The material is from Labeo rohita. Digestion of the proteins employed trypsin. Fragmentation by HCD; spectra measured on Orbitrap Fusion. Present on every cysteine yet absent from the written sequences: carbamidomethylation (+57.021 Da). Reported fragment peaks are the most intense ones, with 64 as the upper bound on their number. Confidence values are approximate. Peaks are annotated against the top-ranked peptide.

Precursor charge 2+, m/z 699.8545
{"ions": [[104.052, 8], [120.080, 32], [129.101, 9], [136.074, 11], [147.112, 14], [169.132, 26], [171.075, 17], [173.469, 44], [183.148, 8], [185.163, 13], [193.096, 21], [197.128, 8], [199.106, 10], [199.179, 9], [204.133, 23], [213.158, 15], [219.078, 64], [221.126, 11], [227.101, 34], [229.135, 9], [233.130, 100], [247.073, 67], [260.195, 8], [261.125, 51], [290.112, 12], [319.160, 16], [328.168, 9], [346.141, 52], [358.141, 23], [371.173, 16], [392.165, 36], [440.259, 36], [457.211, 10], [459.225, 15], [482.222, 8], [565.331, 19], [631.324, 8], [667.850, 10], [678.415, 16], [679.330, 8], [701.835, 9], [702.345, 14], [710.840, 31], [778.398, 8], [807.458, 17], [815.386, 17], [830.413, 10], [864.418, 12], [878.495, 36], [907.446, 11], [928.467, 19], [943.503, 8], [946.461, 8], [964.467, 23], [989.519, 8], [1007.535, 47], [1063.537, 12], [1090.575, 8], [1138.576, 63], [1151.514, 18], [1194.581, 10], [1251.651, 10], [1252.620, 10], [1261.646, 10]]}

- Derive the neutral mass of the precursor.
  Using (m/z − 1.00728) × 2, the mass is 1397.694 Da.

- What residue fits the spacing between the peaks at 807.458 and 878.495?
  The gap equals 71.037 and corresponds to alanine (A), which has a residue mass of 71.037.

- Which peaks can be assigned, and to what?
  147.112 (y1), 260.195 (y2), 565.331 (y5), 678.415 (y6), 807.458 (y7), 878.495 (y8), 1007.535 (y9), 1138.576 (y10), 1251.651 (y11), 261.125 (b2), 392.165 (b3), 129.101 (y1-H2O), 989.519 (y9-H2O), 197.128 (b2-CH4SO), 328.168 (b3-CH4SO), 457.211 (b4-CH4SO), 233.130 (a2), 667.850 (precursor-CH4SO^2), 104.052 (immonium M), 120.080 (immonium F)

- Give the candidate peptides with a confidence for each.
  M[Oxidation]LMEAELGTFLK
Reliability: secure
Could also be: n/a